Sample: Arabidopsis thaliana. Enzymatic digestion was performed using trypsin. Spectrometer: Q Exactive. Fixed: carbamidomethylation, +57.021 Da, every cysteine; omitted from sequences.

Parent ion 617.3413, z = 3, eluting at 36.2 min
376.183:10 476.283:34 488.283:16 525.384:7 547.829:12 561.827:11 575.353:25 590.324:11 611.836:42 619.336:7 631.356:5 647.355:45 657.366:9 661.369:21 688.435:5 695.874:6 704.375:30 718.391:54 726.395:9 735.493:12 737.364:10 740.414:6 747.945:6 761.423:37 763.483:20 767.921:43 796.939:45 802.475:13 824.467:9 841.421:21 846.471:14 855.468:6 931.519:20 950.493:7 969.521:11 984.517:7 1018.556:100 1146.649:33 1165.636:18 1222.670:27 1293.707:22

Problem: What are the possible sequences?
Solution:
#1 SAVADIFKSENLVTLSR, near certain

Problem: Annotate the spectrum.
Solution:
y4+: 476.283
y5+: 575.353
y11++: 647.355
y6+: 688.435
b7+: 704.375
y13++: 761.423
y14++: 796.939
y7+: 802.475
y15++: 846.471
y8+: 931.519
y9+: 1018.556
y10+: 1146.649
y11+: 1293.707

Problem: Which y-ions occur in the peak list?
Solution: y4, y5, y6, y7, y8, y9, y10, y11, y13, y14 and y15.